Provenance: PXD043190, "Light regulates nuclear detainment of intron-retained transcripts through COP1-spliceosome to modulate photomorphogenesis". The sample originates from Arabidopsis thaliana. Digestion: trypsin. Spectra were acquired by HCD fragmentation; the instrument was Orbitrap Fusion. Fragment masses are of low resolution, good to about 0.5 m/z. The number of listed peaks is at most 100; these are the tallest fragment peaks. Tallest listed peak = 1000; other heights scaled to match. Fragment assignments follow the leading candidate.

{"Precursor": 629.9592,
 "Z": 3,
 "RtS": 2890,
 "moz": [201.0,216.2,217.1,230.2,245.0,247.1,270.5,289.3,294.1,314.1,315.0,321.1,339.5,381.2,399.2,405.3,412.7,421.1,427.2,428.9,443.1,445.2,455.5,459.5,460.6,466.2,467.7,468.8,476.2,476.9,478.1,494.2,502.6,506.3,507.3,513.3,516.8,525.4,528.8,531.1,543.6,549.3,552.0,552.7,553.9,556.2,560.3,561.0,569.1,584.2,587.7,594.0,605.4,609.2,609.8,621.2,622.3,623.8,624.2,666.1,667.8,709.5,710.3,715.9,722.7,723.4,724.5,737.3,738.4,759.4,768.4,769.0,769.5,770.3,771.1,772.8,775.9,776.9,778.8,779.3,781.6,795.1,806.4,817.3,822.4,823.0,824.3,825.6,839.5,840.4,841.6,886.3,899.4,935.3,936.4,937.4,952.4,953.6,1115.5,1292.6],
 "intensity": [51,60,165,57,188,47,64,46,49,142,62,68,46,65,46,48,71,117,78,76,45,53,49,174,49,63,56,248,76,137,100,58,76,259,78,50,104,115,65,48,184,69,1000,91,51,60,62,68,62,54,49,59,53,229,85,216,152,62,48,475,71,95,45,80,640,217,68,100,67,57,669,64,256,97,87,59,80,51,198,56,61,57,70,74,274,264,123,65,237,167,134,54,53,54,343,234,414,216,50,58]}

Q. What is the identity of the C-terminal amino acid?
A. It is arginine (R).

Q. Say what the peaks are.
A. y3 +VMR = 405.3 | y4 +T = 506.3 | y5 +D = 621.2 | y6 +F = 768.4 | y7 +A = 839.5 | y8 +P = 936.4 | y8^2 = 468.8 | y11 +LDQ = 1292.6 | b2 +TN = 216.2 | b7 = 824.3 | b7^2 = 412.7 | b8 +Q = 952.4 | b8^2 = 476.9 | b9^2 +P = 525.4 | y7-NH3 = 822.4 | b3-NH3 = 314.1 | b7-H2O = 806.4 | b10-H2O^2 = 552.0 | y4 M+1 = 507.3 | y8 M+1 = 937.4

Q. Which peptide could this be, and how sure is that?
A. TNDQHLDQPAFDTVMR 99%